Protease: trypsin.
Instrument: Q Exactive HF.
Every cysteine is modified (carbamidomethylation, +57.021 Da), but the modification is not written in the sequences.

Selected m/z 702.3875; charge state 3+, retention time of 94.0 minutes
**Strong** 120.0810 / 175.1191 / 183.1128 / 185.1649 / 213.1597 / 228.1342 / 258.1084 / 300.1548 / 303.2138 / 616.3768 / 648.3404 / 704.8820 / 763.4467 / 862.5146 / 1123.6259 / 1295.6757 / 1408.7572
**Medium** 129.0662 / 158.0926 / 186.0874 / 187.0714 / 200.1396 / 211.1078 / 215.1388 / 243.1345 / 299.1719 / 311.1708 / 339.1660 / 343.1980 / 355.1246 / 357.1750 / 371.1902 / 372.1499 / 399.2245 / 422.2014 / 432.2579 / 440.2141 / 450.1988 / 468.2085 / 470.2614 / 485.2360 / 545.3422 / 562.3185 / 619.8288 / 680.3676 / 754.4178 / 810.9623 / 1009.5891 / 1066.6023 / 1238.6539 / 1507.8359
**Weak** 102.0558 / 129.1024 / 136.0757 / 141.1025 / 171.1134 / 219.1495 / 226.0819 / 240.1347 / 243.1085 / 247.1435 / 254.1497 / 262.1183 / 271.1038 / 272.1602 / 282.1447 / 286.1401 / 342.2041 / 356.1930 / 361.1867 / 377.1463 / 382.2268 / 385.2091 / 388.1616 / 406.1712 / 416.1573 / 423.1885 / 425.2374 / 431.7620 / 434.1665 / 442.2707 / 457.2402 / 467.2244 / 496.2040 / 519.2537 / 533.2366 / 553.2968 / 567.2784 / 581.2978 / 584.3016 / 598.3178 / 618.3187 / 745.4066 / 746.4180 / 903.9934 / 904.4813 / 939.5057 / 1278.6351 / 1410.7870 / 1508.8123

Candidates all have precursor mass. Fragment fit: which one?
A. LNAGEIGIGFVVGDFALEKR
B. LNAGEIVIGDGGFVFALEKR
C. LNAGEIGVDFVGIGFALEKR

B; LNAGEIVIGDGGFVFALEKR.

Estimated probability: 99%
Assigned peaks: 228.1342 (b2), 1295.6757 (y12), 763.4467 (y6), 185.1649 (internal-IV-28), 704.8820 (y13^2+), 120.0810 (immonium F), 862.5146 (y7), 303.2138 (y2), 1123.6259 (y10), 616.3768 (y5), 1408.7572 (y13), 213.1597 (internal-IV), 648.3404 (y12^2+), 258.1084 (internal-AGE), 300.1548 (internal-GEI), 175.1191 (y1), 211.1078 (b2-17), 371.1902 (internal-AGEI), 754.4178 (y14^2+), 372.1499 (internal-NAGE), 468.2085 (b5-17), 186.0874 (internal-NA), 545.3422 (y4), 432.2579 (y3), 299.1719 (b3), 562.3185 (y10^2+), 399.2245 (internal-GEIV), 485.2360 (b5), 339.1660 (b4-17), 1238.6539 (y11), 200.1396 (a2), 243.1345 (internal-EI), 187.0714 (internal-GE), 1066.6023 (y9), 158.0926 (y1-17), 1009.5891 (y8), 129.0662 (internal-AG), 1507.8359 (y14), 619.8288 (y11^2+), 215.1388 (internal-EI-28), 810.9623 (y15^2+), 680.3676 (b7-17), 243.1085 (internal-NAG), 581.2978 (b6-17), 286.1401 (internal-IGD), 102.0558 (immonium E), 262.1183 (internal-GGF), 382.2268 (y6^2+), 431.7620 (y7^2+), 598.3178 (b6), 467.2244 (b5-18), 282.1447 (b3-17), 342.2041 (internal-EIV), 457.2402 (a5), 219.1495 (internal-FV-28), 903.9934 (y17^2+), 361.1867 (internal-GGFV), 746.4180 (y6-17), 171.1134 (internal-IG), 939.5057 (y18^2+), 745.4066 (y14-18^2+), 377.1463 (internal-DGGF), 356.1930 (b4), 247.1435 (internal-FV), 385.2091 (internal-VIGD)